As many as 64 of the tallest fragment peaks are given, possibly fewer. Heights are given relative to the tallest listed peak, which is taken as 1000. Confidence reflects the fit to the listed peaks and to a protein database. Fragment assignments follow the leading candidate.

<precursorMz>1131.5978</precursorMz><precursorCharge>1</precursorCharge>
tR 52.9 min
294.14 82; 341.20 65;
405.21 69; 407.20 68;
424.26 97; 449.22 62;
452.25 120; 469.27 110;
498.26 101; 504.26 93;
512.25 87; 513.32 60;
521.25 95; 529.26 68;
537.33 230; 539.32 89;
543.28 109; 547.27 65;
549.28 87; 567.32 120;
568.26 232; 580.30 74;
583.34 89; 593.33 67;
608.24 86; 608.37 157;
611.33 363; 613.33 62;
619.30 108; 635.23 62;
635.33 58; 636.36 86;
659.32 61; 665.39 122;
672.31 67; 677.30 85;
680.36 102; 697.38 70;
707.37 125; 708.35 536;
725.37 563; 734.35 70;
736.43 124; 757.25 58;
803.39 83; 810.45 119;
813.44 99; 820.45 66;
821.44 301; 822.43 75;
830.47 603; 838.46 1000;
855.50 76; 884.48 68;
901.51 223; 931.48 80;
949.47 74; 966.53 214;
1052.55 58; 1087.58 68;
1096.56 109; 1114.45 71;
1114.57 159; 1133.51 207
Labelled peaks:
- y2, 294.14
- y7, 830.47
- y8, 901.51
- b5, 498.26
- b6, 611.33
- b7, 725.37
- b8, 838.46
- b9, 966.53
- y7-NH3, 813.44
- y8-NH3, 884.48
- b6-H2O, 593.33
- b7-H2O, 707.37
- b7-NH3, 708.35
- b8-H2O, 820.45
- b8-NH3, 821.44
- a6, 583.34
- a7, 697.38
- prec-NH3, 1114.57
- int. PVLN, 424.26
- int. LNIQ, 469.27
- int. PVLNI, 537.33
- int. PVLNIQ, 665.39
Leading candidate: TEAPVLNIQF
Match probability: 0.99
Modified residues: none
Elemental formula: C52H82N12O16
Calculated monoisotopic mass: 1130.5972 Da
Matched intensity: 58%
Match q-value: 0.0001
Source protein: AP-2 complex subunit alpha-2 (AP2A2, O94973)
Precursor neutral mass: 1130.591 Da
Residues the ladder does not order: T1-E2, P4-V5

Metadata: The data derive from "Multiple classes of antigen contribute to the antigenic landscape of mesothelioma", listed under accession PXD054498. The biological material was derived from Homo sapiens. Pleural effusion cells lysed; HLA class I complexes immunoprecipitated with W6/32 on Protein A resin, eluted with 10% acetic acid, filtered through a 5 kDa cutoff; Evosep One Whisper 20 SPD, timsTOF Pro 2 DDA with iRT peptides. Sample conditions: material: pleural effusion cells; clinical group: epithelioid malignant pleural mesothelioma; extract: HLA class I peptides (W6/32 immunoprecipitation). The workflow contained no protease digestion step. Instrument for these spectra: Bruker Daltonics timsTOF series.